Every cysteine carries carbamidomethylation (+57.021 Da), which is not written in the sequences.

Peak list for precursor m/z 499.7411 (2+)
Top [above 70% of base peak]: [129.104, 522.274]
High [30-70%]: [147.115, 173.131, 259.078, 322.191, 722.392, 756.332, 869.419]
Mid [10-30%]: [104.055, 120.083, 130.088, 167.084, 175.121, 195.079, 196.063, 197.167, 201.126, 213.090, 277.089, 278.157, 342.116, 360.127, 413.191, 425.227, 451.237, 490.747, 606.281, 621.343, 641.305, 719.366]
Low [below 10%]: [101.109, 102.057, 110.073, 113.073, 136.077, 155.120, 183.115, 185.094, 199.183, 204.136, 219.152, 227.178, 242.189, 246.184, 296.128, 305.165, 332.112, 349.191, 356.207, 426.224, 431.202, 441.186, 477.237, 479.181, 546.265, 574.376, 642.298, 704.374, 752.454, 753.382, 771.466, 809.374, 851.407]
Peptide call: EM[+15.9949]TVAEFR
Estimated confidence: almost certain
Calculated mass: 997.4539 Da
Bond coverage: 6 of 7
Protein: Isoleucine--tRNA ligase (ileS, A0AAW8R899)
Position in protein: 114-121
Organism: Carnobacterium divergens
Measured neutral mass: 997.468 Da
Annotated peaks:
y1: 175.12
y2: 322.19
y3: 451.24
y4: 522.27
y5: 621.34
y6: 722.39
b2: 277.09
y2-NH3: 305.17
y6-H2O: 704.37
b2-CH4SO: 213.09
b2-H2O: 259.08
b3-H2O: 360.13
a1: 102.06
internal TV-CO: 173.13
internal TV-H2O: 183.12
internal TV: 201.13
immonium M: 104.06
immonium F: 120.08
Likely co-fragmented peptide: KLDSEFMK (2+), giving y1 147.12, b2 242.19, y2 278.16, y3 425.23, y5 641.31, y6 756.33, b7 851.41, y7 869.42

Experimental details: The protein sample was treated with trypsin for digestion. Precursors were fragmented using HCD; instrument: Q Exactive HF-X.